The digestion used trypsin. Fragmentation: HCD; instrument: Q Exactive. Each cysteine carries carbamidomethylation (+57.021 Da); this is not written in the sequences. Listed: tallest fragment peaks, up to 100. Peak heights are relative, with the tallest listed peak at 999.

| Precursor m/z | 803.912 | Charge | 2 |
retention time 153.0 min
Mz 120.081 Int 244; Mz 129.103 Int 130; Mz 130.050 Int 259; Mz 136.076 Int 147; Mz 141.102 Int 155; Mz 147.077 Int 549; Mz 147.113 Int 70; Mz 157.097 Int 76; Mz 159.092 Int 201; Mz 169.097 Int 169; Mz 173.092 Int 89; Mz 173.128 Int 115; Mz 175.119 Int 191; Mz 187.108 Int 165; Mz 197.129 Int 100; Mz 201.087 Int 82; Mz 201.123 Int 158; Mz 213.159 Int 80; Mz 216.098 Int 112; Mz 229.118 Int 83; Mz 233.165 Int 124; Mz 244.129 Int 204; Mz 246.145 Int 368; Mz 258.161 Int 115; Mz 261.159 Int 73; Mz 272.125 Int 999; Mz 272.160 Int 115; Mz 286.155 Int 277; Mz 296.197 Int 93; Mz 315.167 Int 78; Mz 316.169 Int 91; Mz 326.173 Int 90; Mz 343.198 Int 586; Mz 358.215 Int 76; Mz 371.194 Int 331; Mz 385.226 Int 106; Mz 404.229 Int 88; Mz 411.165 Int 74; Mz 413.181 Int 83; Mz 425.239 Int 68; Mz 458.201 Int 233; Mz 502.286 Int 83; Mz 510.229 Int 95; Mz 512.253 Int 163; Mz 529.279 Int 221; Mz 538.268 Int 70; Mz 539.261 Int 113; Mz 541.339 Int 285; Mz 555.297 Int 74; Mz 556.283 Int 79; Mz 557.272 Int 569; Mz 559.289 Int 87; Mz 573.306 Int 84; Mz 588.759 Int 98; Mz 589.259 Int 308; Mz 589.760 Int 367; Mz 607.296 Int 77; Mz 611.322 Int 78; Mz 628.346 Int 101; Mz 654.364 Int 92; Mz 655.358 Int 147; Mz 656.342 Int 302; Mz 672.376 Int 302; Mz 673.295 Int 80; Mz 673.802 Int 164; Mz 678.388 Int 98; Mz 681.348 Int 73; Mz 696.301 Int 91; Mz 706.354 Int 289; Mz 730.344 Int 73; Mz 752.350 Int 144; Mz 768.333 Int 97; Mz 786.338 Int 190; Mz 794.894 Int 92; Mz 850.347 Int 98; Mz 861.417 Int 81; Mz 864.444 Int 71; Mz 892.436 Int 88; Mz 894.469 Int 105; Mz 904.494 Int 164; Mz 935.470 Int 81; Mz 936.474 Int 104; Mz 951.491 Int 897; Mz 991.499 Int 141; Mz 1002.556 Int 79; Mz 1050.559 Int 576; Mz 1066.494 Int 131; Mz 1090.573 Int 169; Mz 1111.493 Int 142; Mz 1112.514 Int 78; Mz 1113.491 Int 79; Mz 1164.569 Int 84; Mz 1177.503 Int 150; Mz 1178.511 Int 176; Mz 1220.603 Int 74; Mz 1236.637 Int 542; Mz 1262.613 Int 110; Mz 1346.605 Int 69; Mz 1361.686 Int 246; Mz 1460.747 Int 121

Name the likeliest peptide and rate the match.
* VGDVWVGSEHPVVVQ: strong, 90%

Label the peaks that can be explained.
129.103 = a2 | 130.050 = y1-NH3 | 147.077 = y1 | 157.097 = b2 | 159.092 = imm W | 197.129 = internal PV | 229.118 = y2-NH3 | 244.129 = a3 | 246.145 = y2 | 258.161 = internal VW-CO | 272.125 = b3 | 286.155 = internal VW | 296.197 = internal PVV | 343.198 = a4 | 371.194 = b4 | 385.226 = internal VWV | 411.165 = internal GSEH | 458.201 = internal GDVW | 529.279 = a5 | 539.261 = b5-H2O | 541.339 = y5 | 557.272 = b5 | 628.346 = a6 | 656.342 = b6 | 678.388 = y6 | 681.348 = b13^2 | 894.469 = y8 | 951.491 = y9 | 1050.559 = y10 | 1066.494 = b10 | 1236.637 = y11 | 1262.613 = b12 | 1361.686 = b13 | 1460.747 = b14

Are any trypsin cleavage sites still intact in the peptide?
There are none.

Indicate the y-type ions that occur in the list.
y1, y2, y5, y6, y8, y9, y10 and y11.

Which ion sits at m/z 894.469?
At m/z 894.469: y8, corresponding to the last 8 residues (SEHPVVVQ), charge 1+.

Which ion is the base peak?
That peak, m/z 272.125, is b3: the first 3 residues (VGD), charge 1+.